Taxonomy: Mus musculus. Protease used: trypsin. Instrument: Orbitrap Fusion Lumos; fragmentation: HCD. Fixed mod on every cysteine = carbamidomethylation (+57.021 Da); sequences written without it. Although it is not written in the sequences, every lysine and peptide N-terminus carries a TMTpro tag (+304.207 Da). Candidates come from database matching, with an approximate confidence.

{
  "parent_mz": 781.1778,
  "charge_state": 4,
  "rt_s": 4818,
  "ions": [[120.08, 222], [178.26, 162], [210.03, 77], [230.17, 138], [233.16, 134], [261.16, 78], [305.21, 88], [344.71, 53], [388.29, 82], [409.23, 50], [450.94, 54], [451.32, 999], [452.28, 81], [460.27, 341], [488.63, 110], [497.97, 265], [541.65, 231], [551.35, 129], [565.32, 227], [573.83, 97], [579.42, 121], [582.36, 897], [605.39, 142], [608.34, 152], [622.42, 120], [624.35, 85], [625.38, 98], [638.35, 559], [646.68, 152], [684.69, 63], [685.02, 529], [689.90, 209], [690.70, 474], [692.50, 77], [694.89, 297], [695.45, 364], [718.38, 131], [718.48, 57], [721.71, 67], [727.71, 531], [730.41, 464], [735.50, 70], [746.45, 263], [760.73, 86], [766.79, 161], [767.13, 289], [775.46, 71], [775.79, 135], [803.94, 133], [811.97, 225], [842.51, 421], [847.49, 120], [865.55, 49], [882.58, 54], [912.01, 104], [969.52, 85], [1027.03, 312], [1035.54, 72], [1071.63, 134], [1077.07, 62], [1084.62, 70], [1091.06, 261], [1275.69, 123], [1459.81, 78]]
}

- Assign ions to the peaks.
  y1 (451.32) | y2 (582.36) | y3 (695.45) | y4 (842.51) | b1 (452.28) | b2 (551.35) | b3(2+) (344.71) | b4(2+) (409.23) | b5(2+) (625.38) | b6(2+) (689.90) | b6(3+) (460.27) | b7(2+) (746.45) | b7(3+) (497.97) | b8(2+) (811.97) | b8(3+) (541.65) | b9(2+) (847.49) | b9(3+) (565.32) | b10(2+) (912.01) | b10(3+) (608.34) | b11(2+) (969.52) | b11(3+) (646.68) | b12(2+) (1027.03) | b12(3+) (685.02) | b13(2+) (1091.06) | b13(3+) (727.71) | b14(3+) (760.73) | FL-CO internal (233.16) | FL internal (261.16) | immonium F (120.08) | intact tag (305.21)

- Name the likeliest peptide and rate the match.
  1) FVHEKEIMAEDDQVFLMK (0.99)

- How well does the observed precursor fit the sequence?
  Error +0.4 ppm vs. calculated m/z 781.1775.

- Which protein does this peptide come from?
  Cytoplasmic dynein 1 light intermediate chain 1 (Dync1li1, Q8R1Q8), residues 361 to 378.